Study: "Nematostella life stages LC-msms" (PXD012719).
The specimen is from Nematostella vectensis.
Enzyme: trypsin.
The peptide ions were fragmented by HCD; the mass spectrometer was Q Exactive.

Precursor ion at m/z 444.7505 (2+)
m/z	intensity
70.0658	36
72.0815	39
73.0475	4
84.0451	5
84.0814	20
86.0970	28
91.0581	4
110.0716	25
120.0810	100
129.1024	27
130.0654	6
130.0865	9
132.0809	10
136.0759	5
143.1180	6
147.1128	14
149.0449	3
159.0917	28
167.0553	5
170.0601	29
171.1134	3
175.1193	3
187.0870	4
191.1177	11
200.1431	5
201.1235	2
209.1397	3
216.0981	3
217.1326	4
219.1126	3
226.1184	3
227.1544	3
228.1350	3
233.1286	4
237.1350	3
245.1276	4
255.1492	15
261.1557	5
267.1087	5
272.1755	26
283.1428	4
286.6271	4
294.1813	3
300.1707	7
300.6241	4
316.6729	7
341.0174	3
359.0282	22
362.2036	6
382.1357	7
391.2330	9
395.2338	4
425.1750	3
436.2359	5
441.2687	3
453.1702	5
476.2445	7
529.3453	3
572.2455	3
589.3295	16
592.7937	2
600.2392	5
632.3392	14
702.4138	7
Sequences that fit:
- WLINTNK	0.99
Calculated mass: 887.4865 Da; Mass error: -0.1 ppm; Cleavages seen: 6 of 6; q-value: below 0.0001; Measured neutral mass: 887.486 Da; Stretches of unproven order: none
Ion assignments:
147.1128  y1+
261.1557  y2+
362.2036  y3+
476.2445  y4+
589.3295  y5+
702.4138  y6+
300.1707  b2+
129.1024  y1-H2O+
130.0865  y1-NH3+
272.1755  a2+
436.2359  parent-NH3++
84.0814  imm(K-NH3)
86.0970  imm(L/I)
159.0917  imm(W)